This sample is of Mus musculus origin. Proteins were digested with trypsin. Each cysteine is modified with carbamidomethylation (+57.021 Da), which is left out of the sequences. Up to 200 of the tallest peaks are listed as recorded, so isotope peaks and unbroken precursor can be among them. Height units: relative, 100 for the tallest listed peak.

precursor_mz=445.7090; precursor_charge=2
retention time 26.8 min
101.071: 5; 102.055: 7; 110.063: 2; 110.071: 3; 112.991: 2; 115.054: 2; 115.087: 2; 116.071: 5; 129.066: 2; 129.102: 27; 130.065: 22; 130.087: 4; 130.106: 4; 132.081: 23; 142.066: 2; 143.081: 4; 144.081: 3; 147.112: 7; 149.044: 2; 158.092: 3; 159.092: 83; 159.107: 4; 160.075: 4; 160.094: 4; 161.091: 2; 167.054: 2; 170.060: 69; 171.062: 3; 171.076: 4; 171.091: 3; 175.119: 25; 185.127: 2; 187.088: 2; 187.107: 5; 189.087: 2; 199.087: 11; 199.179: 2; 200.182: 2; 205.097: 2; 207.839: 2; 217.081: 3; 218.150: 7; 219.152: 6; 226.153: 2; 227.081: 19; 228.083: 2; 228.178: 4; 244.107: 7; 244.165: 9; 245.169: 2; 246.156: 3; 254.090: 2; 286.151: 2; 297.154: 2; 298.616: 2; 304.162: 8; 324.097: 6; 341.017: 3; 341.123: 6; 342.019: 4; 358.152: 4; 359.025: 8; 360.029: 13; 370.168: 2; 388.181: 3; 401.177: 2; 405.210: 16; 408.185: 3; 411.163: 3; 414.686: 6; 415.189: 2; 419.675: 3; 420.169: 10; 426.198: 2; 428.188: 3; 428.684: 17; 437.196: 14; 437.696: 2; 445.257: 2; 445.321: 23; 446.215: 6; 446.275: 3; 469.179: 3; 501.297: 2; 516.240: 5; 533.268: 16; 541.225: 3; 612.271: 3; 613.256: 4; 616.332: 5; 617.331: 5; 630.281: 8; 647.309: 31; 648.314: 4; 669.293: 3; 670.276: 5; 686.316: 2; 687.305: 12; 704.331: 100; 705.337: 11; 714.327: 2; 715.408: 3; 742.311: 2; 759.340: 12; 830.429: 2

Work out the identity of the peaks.
* 175.119 = y(1)
* 304.162 = y(2)
* 405.210 = y(3)
* 533.268 = y(4)
* 647.309 = y(5)
* 704.331 = y(6)
* 244.107 = b(2)
* 358.152 = b(3)
* 158.092 = y(1)-NH3
* 286.151 = y(2)-H2O
* 388.181 = y(3)-NH3
* 516.240 = y(4)-NH3
* 630.281 = y(5)-NH3
* 686.316 = y(6)-H2O
* 687.305 = y(6)-NH3
* 341.123 = b(3)-NH3
* 469.179 = b(4)-NH3
* 437.196 = parent-NH3++
* 401.177 = GNQT internal
* 101.071 = Imm-Q
* 102.055 = Imm-E
* 159.092 = Imm-W
* 160.094 = Imm-W isotope
* 437.696 = parent-NH3++ isotope
* 648.314 = y(5) isotope
* 705.337 = y(6) isotope

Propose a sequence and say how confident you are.
WGNQTER, 0.99

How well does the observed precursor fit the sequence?
The theoretical m/z is 445.7094, which gives an error of -0.9 ppm.

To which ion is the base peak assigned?
The peak at m/z 704.331 is assigned to y(6), which represents the last 6 residues (GNQTER), charge 1+.

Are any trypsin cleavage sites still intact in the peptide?
No.

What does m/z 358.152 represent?
For m/z 358.152, the assignment is b(3): the first 3 residues (WGN), charge 1+.